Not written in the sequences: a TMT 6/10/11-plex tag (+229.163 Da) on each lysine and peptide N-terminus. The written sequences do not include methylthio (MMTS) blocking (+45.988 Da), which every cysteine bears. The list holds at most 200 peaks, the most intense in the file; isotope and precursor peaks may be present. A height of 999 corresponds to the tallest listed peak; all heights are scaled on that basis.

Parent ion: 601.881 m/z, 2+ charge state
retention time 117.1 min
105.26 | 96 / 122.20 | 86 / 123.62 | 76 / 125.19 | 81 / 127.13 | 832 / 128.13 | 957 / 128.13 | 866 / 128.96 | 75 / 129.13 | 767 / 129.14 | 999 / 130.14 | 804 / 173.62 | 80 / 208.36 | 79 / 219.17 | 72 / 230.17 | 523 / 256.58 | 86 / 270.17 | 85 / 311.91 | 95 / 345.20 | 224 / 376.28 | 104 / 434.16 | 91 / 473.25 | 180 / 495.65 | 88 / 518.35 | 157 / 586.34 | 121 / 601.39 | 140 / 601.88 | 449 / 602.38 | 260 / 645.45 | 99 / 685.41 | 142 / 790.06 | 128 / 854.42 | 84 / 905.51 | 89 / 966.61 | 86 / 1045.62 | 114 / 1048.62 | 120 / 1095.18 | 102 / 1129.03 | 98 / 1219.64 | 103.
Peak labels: 376.28 is y1 +K, 518.35 is y3 +AA, 345.20 is b1 +D, 473.25 is b2 +Q, 586.34 is b3 +L, 685.41 is b4 +V, 230.17 is cleaved tag, 127.13 is tag reporter, 128.13 is tag reporter, 128.13 is tag reporter, 129.13 is tag reporter, 129.14 is tag reporter, 130.14 is tag reporter
What it could be:
1. DQLVAAK | high, 95%
Bond coverage: 5 of 6
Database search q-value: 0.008
From protein: Spectrin alpha chain, non-erythrocytic 1 (SPTAN1, G1T346)
Organism: Oryctolagus cuniculus
Measured neutral mass: 1201.747 Da
Order not shown by the fragments: none

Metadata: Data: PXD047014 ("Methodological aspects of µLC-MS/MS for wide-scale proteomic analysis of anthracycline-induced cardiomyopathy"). The specimen is from Oryctolagus cuniculus. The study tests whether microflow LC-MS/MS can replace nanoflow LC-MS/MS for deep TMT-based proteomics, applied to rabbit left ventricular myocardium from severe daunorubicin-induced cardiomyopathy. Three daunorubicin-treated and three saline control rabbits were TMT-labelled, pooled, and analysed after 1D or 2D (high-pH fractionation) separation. Sample details: strain: New Zealand White; material: left ventricular myocardium; tmt channels: daunorubicin-treated and saline control, 3 animals each. Enzymatic digestion was performed using trypsin. Fragment spectra were generated by HCD and measured on Q Exactive.